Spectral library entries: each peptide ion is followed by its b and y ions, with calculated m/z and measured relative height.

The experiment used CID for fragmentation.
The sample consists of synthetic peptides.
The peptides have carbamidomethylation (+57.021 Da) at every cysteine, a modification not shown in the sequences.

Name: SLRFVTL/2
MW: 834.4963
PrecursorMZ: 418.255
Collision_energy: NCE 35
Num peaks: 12
132.10 22 y1
201.12 8 b2
233.15 72 y2
332.22 2 y3
352.71 31 b6^2+
357.22 9 b3
374.74 1 y6^2+
479.29 4 y4
504.29 3 b4
603.36 100 b5
635.39 24 y5
704.41 91 b6

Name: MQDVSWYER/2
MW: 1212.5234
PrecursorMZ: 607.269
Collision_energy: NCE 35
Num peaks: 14
304.16 5 y2
375.13 18 b3
467.22 18 y3
474.20 33 b4
541.75 4 y8^2+
561.23 9 b5
653.30 23 y4
740.34 100 y5
747.31 5 b6
839.40 16 y6
910.38 3 b7
954.43 20 y7
1039.42 3 b8
1082.49 6 y8

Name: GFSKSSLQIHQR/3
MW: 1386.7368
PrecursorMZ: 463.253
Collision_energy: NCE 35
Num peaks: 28
175.12 4 y1
205.10 9 b2
220.62 12 y3^2+
277.16 7 y4^2+
292.13 3 b3
303.18 20 y2
341.19 4 y5^2+
354.19 2 b7^2+
397.74 4 y6^2+
418.22 3 b8^2+
420.22 2 b4
440.24 52 y3
441.25 20 y7^2+
484.77 41 y8^2+
507.26 1 b5
543.29 4 b10^2+
548.81 25 y9^2+
553.32 39 y4
592.33 100 y10^2+
594.29 14 b6
607.32 3 b11^2+
681.38 10 y5
707.37 12 b7
794.46 1 y6
835.43 12 b8
881.50 2 y7
948.51 5 b9
968.53 3 y8

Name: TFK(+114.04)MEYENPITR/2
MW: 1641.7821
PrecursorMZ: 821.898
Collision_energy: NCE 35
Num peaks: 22
276.17 5 y2
389.25 2 y3
486.30 41 y4
491.26 43 b3
600.35 37 y5
622.30 18 b4
684.32 1 b10^2+
697.84 100 y10^2+
729.39 30 y6
734.84 2 b11^2+
751.34 20 b5
771.37 8 y11^2+
892.45 46 y7
914.41 13 b6
1021.49 50 y8
1043.45 17 b7
1152.54 79 y9
1157.49 20 b8
1254.55 1 b9
1367.63 7 b10
1394.67 6 y10
1468.68 6 b11

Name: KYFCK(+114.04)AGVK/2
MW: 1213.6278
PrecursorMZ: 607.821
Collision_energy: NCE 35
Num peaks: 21
246.18 2 y2
292.17 6 b2
300.14 2 b4^2+
303.20 5 y3
374.24 8 y4
388.71 2 y6^2+
421.20 4 b5^2+
439.23 3 b3
462.24 3 y7^2+
485.23 2 b7^2+
534.77 8 b8^2+
543.77 23 y8^2+
599.26 100 b4
616.38 4 y5
776.41 16 y6
841.40 5 b5
912.44 8 b6
923.48 35 y7
969.46 4 b7
1068.53 21 b8
1086.54 38 y8

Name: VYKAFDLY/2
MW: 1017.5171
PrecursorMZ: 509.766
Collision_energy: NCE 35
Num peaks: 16
182.08 44 y1
263.14 23 b2
295.17 11 y2
362.69 2 b6^2+
391.23 7 b3
410.19 23 y3
419.23 24 b7^2+
460.23 2 y7^2+
462.27 6 b4
557.26 5 y4
609.34 19 b5
628.30 9 y5
724.37 18 b6
756.39 87 y6
837.45 100 b7
919.46 14 y7

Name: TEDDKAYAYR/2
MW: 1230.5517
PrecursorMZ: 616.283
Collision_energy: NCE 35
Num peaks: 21
175.12 2 y1
231.10 17 b2
338.18 9 y2
346.12 13 b3
386.21 13 y6^2+
409.22 25 y3
412.18 2 b7^2+
443.72 31 y7^2+
461.15 23 b4
501.24 89 y8^2+
565.76 17 y9^2+
572.28 70 y4
589.25 25 b5
643.32 100 y5
660.28 20 b6
771.41 48 y6
823.35 11 b7
886.44 30 y7
894.38 8 b8
1001.47 44 y8
1057.45 9 b9

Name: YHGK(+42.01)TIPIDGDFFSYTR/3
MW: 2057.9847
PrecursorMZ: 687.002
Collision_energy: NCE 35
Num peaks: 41
276.17 5 y2
301.13 2 b2
315.16 1 b5^2+
337.17 1 y5^2+
358.15 9 b3
371.70 10 b6^2+
410.70 3 y6^2+
420.22 9 b7^2+
439.23 17 y3
468.22 5 y7^2+
476.77 8 b8^2+
496.73 3 y8^2+
526.26 39 y4
528.26 4 b4
534.28 11 b9^2+
554.24 11 y9^2+
562.79 5 b10^2+
620.30 23 b11^2+
629.30 8 b5
659.31 100 y11^2+
673.33 50 y5
693.84 2 b12^2+
715.85 2 y12^2+
742.39 95 b6
766.38 2 y13^2+
767.37 13 b13^2+
810.89 22 b14^2+
820.40 15 y6
839.44 1 b7
851.43 1 y14^2+
879.94 2 y15^2+
892.42 11 b15^2+
935.43 7 y7
942.94 3 b16^2+
952.53 9 b8
992.45 15 y8
1067.55 3 b9
1107.47 18 y9
1220.56 2 y10
1239.60 4 b11
1317.61 9 y11

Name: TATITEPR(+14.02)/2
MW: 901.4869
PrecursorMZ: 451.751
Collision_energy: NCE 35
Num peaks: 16
173.09 21 b2
189.13 27 y1
258.64 7 y4^2+
274.14 13 b3
286.19 26 y2
315.18 3 y5^2+
365.71 59 y6^2+
387.22 96 b4
401.23 7 y7^2+
415.23 29 y3
488.27 11 b5
516.28 100 y4
617.31 10 b6
629.36 31 y5
714.37 14 b7
730.41 66 y6

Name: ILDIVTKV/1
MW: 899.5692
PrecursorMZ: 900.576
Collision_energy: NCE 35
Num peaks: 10
342.20 91 b3
347.23 31 y3
446.30 31 y4
455.29 50 b4
554.35 100 b5
559.38 52 y5
655.40 82 b6
674.41 22 y6
783.50 98 b7
787.49 4 y7